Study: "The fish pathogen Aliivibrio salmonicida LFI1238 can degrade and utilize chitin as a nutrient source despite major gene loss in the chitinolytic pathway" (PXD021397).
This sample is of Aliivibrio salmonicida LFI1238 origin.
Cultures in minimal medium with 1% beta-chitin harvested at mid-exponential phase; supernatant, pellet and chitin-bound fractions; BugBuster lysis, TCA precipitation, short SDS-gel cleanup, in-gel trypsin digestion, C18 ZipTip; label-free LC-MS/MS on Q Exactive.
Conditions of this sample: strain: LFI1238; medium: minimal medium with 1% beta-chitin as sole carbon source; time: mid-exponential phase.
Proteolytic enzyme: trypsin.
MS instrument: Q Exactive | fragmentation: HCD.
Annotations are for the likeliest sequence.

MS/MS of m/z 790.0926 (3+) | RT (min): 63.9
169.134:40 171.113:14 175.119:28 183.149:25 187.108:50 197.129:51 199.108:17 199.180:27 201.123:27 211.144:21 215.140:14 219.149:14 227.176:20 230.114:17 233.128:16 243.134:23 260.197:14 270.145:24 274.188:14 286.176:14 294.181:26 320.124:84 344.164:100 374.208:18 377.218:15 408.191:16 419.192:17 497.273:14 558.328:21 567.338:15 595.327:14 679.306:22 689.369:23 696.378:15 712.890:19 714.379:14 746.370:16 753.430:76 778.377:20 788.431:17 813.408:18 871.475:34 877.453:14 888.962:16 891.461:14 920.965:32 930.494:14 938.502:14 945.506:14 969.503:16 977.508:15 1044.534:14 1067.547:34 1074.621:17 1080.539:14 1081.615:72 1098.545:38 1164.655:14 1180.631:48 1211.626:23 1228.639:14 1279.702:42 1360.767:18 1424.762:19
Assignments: y2 at 294.181 | y3 2+ at 197.129 | y5 at 595.327 | y7 at 871.475 | y9 at 1081.615 | y10 at 1228.639 | y12 at 1424.762 | y12 2+ at 712.890 | b2 at 187.108 | b3 at 286.176 | y10-CH4SO at 1164.655 | y10-NH3 at 1211.626 | y12-CH4SO at 1360.767 | b5-H2O at 497.273 | b9-H2O at 813.408 | internal PVM(+15.99) at 344.164 | internal PLY at 374.208 | internal PLYIA at 558.328 | internal PLYIAM at 689.369
Rank 1: SVVTQASSAIPVM(+15.99)PLYIAMVFK [90%]
Calculated monoisotopic mass: 2367.2582 Da
Error: -0.9 ppm
Matched intensity: 35%
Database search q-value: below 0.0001
Source protein: Enoyl-[acyl-carrier-protein] reductase [NADH] (fabV, B6EHQ2)
Residues whose order the peaks leave open: S1-V2, T4-I10, P11-V12, P14-L15, Y16-I17, A18-M19, F21-K22